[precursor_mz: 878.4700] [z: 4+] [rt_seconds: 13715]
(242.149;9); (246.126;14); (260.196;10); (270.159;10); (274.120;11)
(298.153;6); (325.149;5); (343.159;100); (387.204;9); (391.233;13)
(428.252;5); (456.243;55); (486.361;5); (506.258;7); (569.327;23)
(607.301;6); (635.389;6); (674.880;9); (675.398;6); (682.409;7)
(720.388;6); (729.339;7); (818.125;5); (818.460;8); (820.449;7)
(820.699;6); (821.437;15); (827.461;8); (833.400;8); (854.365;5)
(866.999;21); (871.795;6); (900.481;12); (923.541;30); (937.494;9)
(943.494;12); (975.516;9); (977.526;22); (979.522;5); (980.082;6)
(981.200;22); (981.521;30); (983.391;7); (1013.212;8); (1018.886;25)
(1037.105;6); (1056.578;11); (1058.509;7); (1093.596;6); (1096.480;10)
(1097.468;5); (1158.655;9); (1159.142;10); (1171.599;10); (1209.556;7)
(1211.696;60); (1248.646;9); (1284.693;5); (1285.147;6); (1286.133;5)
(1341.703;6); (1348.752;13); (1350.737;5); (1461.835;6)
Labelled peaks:
242.149 → int. QI
260.196 → y2
325.149 → b3-H2O
343.159 → b3
428.252 → a4
456.243 → b4
486.361 → y4
569.327 → b5
674.880 → y12^2+
682.409 → b6
833.400 → b14^2+
866.999 → y16^2+
871.795 → y23^3+
923.541 → y17^2+
980.082 → y18^2+
981.521 → y26^3+
1037.105 → y19^2+
1058.509 → b9
1158.655 → y21^2+
1211.696 → y11
1341.703 → y24-H2O^2+
1348.752 → y12
1461.835 → y13
Assignment: DVQIILESC[Carbamidomethyl]HN[Deamidated]QNILGTILHPNGNITELLLK
Estimated confidence: 55%
Lower-ranked matches: DVQIILESC[Carbamidomethyl]HNQ[Deamidated]NILGTILHPNGNITELLLK, probability 30%; DVQIILESC[Carbamidomethyl]HNQN[Deamidated]ILGTILHPNGNITELLLK, probability 10%
The doubt is over which residue is modified.
Source protein: Staphylococcal nuclease domain-containing protein 1 (SND1, Q7KZF4)
Protein positions: 260-290
Taxon: Homo sapiens
Precursor neutral mass: 3509.851 Da

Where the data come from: Biological source: Homo sapiens. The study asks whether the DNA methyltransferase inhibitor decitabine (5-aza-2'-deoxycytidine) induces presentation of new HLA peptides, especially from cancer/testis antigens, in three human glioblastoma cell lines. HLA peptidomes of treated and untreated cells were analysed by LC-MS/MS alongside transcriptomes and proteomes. MS2 fragmentation method: HCD.